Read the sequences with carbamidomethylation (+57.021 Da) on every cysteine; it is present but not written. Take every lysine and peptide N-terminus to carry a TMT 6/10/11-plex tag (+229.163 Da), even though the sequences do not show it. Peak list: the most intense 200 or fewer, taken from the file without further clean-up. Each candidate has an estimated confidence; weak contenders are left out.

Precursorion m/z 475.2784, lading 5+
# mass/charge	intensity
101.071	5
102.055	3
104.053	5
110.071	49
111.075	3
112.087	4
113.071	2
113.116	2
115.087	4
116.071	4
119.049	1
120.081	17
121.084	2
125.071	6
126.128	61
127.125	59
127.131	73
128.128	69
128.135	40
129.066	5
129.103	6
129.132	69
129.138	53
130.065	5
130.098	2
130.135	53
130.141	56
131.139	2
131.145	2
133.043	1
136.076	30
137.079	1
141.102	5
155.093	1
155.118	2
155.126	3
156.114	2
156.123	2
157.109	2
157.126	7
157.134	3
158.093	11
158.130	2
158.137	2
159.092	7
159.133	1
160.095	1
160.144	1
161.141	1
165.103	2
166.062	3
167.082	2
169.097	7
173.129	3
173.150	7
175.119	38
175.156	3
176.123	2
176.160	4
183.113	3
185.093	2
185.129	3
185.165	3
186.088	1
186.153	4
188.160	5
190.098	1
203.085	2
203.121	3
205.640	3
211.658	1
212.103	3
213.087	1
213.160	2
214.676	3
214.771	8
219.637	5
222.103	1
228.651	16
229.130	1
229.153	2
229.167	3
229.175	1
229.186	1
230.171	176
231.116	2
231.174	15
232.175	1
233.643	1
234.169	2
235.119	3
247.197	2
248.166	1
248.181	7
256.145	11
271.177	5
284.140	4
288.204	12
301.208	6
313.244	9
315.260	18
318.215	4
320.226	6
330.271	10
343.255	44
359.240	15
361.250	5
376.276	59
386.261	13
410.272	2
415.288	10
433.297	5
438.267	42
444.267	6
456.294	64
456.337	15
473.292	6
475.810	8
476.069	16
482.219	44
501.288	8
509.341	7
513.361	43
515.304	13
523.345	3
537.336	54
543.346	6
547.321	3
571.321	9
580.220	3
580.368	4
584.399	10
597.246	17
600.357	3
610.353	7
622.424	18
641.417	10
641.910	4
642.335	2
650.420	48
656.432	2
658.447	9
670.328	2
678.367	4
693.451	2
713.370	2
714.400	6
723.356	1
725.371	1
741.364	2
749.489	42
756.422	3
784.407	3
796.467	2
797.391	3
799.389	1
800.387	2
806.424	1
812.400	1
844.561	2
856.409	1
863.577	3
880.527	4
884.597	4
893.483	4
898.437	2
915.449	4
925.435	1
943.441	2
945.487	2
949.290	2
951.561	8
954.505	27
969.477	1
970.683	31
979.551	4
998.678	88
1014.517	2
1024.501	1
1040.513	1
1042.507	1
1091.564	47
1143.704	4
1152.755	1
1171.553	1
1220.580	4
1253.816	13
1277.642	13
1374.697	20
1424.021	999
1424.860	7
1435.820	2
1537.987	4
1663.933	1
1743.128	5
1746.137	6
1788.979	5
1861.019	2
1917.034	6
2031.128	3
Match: IIGAGKPWHKN[Deamidated]CFR, probability 99%
Calculated monoisotopic mass: 2371.3556 Da
Precursor mass error: +0.0 ppm
Source protein: Cysteine and glycine-rich protein 2 (CSRP2, Q16527)
Residues: 132-145
Observed mass: 2371.356 Da
Order not shown by the fragments: C12-F13
Peak annotations: 230.17 intact tag, 998.68 b6, 127.13 tag reporter, 129.13 tag reporter, 128.13 tag reporter, 126.13 tag reporter, 127.13 tag reporter, 130.14 tag reporter, 130.14 tag reporter, 129.14 tag reporter, 110.07 immonium H, 1091.56 y6, 343.26 b1, 482.22 y3, 513.36 b3, 128.14 tag reporter, 175.12 y1, 970.68 a6, 954.51 y5, 1374.70 y8, 315.26 a1, 597.25 y4, 120.08 immonium F, 456.34 b2, 231.17 intact tag M+1, 1277.64 y7, 158.09 y1-NH3, 641.42 b5, 584.40 b4, 159.09 immonium W, 610.35 int HKN[Deamidated], 543.35 int GAGK, 1917.03 y12, 1788.98 y10, 112.09 immonium R-NH3, 893.48 int PWHKN[Deamidated], 580.22 y4-NH3, 111.08 immonium H M+1, 157.11 y1-H2O, 176.12 y1 M+1, 131.14 tag reporter, 131.15 tag reporter, 121.08 immonium F M+1, 133.04 immonium C(cam), 160.10 immonium W M+1, 186.09 int GAG, 232.18 intact tag M+2

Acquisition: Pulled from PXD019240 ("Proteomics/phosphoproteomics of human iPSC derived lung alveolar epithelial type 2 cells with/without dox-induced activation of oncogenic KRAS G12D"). Sample source (organism): Homo sapiens. Experimental condition: strain: iPSC line with NKX2-1 GFP and SFTPC tdTomato reporters; material: iPSC-derived alveolar epithelial type 2 cells; genotype: doxycycline-inducible KRAS G12D in AAVS1; extract: whole proteome; tmt mix: doxycycline vs vehicle. Peptides were produced with trypsin as the protease. For these measurements the instrument was Q Exactive HF-X. Fragment m/z values are singly charged equivalents where a charge could be assigned, and as recorded otherwise.